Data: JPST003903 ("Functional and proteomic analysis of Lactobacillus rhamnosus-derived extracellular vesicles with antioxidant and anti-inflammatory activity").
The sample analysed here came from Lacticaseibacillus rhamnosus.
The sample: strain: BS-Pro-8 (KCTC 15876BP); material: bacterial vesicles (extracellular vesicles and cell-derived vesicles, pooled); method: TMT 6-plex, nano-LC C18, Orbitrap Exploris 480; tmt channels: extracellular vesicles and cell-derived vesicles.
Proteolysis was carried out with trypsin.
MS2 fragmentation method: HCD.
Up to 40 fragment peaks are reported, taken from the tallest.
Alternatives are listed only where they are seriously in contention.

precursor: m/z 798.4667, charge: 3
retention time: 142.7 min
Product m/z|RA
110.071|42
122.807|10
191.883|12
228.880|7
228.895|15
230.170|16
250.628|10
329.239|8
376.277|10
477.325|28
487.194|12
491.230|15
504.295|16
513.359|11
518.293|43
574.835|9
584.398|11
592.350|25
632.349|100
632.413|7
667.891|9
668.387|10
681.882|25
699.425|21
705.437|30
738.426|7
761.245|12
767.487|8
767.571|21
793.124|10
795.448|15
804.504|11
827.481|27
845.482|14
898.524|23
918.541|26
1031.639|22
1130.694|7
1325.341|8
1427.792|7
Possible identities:
1. [+229.1629]-VALAN[+0.9840]QAHLDVLNVLDTK[+229.1629]	98%
Modified residues: a TMT 6/10/11-plex tag on the N-terminus, deamidation on N5 and a TMT 6/10/11-plex tag on K18 | Error: +2.1 ppm | Intensity explained: 72% | Bond coverage: 16 of 17 | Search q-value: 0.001 | Protein match: Universal stress protein (BWR10_10580, A0A0D6U631) | Protein positions: 28-45 | Organism: Lacticaseibacillus rhamnosus | Observed mass: 2392.378 Da | Order not shown by the fragments: A2-L3
Identified fragments:
m/z 110.071: immonium H
m/z 230.170: cleaved tag
m/z 329.239: b1
m/z 376.277: y1
m/z 477.325: y2
m/z 513.359: b3
m/z 518.293: b8²⁺
m/z 574.835: b9²⁺
m/z 584.398: b4
m/z 592.350: y3
m/z 632.349: b10²⁺
m/z 681.882: b11²⁺
m/z 699.425: b5
m/z 705.437: y4
m/z 738.426: b12²⁺
m/z 795.448: b13²⁺
m/z 804.504: y5
m/z 827.481: b6
m/z 898.524: b7
m/z 918.541: y6
m/z 1031.639: y7
m/z 1130.694: y8